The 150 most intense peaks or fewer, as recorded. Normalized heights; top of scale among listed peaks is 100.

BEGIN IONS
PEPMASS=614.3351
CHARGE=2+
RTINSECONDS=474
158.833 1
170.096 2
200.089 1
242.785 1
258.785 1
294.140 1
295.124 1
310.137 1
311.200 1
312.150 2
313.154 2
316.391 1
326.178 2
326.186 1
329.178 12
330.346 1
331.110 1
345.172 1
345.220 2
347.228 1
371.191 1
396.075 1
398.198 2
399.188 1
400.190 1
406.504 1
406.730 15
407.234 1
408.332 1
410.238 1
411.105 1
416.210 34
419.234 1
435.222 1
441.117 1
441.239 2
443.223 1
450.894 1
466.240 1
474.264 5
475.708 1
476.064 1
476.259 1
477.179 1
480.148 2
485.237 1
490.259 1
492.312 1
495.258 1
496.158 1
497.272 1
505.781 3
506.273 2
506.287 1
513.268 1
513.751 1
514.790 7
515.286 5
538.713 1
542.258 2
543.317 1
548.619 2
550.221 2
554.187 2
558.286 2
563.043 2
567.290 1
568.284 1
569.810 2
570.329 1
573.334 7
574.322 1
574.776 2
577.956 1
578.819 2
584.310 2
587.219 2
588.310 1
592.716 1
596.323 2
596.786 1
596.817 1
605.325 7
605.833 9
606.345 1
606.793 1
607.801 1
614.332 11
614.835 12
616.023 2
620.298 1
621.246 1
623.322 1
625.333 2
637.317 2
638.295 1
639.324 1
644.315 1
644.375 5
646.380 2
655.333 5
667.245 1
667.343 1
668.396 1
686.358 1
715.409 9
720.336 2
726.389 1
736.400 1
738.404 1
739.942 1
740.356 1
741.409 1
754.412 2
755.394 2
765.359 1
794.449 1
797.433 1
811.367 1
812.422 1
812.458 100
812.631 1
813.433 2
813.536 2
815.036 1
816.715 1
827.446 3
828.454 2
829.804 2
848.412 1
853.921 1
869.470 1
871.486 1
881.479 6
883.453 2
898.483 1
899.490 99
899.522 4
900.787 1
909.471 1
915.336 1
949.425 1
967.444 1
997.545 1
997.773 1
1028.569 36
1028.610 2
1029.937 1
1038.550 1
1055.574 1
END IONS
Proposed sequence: no confident match
Precursor neutral mass: 1226.656 Da

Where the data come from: The digesting enzyme was trypsin. Data were collected with CID fragmentation on timsTOF Pro.